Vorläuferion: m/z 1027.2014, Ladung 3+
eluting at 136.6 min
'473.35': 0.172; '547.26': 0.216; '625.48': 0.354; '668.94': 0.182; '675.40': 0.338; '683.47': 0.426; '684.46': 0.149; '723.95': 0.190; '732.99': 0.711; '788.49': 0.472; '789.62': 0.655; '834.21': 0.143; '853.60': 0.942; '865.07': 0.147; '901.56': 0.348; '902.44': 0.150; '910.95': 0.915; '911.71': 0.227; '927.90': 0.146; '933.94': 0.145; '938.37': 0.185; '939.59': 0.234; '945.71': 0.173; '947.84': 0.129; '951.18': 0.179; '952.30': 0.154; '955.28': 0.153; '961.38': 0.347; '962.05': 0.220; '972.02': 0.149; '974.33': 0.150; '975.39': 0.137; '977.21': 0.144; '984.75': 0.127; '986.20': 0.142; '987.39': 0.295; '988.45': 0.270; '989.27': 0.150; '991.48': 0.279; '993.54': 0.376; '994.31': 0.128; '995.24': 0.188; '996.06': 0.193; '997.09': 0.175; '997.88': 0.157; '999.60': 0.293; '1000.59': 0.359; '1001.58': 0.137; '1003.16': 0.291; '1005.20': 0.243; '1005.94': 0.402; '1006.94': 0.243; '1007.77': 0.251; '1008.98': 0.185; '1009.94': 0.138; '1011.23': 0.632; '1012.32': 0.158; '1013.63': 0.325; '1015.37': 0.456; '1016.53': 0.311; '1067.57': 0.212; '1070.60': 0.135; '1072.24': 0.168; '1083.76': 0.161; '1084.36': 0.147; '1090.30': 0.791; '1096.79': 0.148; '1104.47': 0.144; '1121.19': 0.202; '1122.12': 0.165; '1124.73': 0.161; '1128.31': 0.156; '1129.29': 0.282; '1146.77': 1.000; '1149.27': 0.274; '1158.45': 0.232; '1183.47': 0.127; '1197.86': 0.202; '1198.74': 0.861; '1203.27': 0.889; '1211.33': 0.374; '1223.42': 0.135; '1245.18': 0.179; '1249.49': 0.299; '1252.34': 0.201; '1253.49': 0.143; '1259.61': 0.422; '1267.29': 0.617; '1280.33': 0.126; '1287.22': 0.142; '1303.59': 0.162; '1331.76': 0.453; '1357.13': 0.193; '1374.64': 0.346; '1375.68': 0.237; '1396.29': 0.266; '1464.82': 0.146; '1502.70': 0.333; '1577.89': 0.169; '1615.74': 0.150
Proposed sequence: [+229.1629]-K[+229.1629]DFSALESQLQDTQELLQEENR - 99%
Modified residues: a TMT 6/10/11-plex tag on the N-terminus and a TMT 6/10/11-plex tag on K1
Formula: C126[13C]8H217N33[15N]2O47
Intensity explained: 42%
Bonds covered: 14 of 21
Source protein: Myosin-9 (MYH9, P35579)
Species: Homo sapiens
Residues the ladder does not order: K1-A5, L6-E7, Q14-E15, N21-R22
Assignments: 547.26: y4, 675.40: y5, 788.49: y6, 901.56: y7, 1259.61: y10, 1374.64: y11, 1502.70: y12, 1615.74: y13, 1007.77: b5, 625.48: b7 2+, 668.94: b8 2+, 1464.82: b9, 732.99: b9 2+, 1577.89: b10, 789.62: b10 2+, 853.60: b11 2+, 910.95: b12 2+, 961.38: b13 2+, 1090.30: b15 2+, 1146.77: b16 2+, 1203.27: b17 2+, 1267.29: b18 2+, 1331.76: b19 2+, 1396.29: b20 2+, 902.44: y7 isotope, 1375.68: y11 isotope

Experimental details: This sample is of Homo sapiens origin. The proteins underwent trypsin digestion. The peptide ions were fragmented by CID; the mass spectrometer was Orbitrap Fusion Lumos. Expect fragment mass errors of up to 0.5 m/z.